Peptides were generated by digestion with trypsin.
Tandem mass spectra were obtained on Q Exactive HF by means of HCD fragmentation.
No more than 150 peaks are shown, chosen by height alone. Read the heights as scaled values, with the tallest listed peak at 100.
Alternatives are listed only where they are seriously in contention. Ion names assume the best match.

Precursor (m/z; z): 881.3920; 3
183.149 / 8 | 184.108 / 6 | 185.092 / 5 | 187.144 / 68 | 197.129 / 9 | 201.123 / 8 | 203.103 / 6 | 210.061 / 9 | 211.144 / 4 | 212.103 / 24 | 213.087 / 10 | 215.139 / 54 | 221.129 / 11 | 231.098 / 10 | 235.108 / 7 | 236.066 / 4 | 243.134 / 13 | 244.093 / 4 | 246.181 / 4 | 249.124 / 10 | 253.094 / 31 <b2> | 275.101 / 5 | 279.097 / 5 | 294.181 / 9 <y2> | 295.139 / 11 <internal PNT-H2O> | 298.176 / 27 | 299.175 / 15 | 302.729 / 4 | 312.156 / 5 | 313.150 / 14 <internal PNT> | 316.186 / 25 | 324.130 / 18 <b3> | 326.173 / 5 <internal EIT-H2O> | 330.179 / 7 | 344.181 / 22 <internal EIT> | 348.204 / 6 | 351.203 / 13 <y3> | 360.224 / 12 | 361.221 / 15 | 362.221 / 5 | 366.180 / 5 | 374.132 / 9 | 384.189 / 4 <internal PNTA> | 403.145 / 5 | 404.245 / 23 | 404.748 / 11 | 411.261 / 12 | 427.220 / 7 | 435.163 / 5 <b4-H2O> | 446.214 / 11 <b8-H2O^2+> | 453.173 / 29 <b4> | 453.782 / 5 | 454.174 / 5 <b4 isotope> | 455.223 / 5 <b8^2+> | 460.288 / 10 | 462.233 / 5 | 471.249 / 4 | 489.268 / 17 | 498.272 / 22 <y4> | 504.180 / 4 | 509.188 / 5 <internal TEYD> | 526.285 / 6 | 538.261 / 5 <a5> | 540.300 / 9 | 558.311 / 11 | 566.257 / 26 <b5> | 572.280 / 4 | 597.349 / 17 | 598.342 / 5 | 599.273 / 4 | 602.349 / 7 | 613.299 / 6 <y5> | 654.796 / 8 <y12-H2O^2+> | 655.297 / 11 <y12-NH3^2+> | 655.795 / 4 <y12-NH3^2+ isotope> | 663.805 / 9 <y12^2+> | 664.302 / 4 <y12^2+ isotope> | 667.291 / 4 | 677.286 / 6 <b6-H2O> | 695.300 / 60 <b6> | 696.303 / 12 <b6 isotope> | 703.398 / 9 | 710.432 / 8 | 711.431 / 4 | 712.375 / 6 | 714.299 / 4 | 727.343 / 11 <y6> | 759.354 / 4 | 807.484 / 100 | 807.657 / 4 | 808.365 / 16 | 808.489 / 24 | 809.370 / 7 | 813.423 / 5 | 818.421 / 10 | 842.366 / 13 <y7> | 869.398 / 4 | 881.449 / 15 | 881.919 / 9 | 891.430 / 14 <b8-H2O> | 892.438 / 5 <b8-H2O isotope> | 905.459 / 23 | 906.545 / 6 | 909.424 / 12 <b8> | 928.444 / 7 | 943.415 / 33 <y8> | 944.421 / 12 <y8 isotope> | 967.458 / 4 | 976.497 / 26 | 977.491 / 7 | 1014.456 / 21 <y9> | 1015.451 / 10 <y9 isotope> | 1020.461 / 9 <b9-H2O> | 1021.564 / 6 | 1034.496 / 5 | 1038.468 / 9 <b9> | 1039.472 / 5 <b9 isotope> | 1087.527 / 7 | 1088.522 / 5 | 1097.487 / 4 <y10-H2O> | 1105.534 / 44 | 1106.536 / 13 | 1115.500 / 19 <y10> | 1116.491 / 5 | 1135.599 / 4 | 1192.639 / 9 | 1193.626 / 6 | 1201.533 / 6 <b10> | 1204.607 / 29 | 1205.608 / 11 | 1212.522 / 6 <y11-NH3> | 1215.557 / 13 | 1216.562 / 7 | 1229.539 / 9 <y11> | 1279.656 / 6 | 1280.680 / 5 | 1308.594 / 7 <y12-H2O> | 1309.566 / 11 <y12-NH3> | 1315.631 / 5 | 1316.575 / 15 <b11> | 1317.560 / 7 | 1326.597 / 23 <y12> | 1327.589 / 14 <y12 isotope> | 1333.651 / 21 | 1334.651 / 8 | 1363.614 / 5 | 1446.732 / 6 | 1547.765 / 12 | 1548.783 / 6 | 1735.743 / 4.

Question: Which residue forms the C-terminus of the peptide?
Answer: K, lysine.

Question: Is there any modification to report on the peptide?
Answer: No, none.

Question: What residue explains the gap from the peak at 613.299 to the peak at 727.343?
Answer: A gap of 114.044 fits asparagine (N), residue mass 114.043.

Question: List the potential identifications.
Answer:
1) DHAELEITEYDPNTATDNDFGFK (almost certain)
Apparently also in the isolation window: TITLEVEASDTIENVK/2 at m/z 881.46, with b2 215.139; y2 246.181; b3 316.186; y3 360.224; y4 489.268; b5 558.311; y5 602.349; y6 703.398; y7 818.421; y8 905.459; y9 976.497; y10 1105.534; y11 1204.607; y12 1333.651; y13 1446.732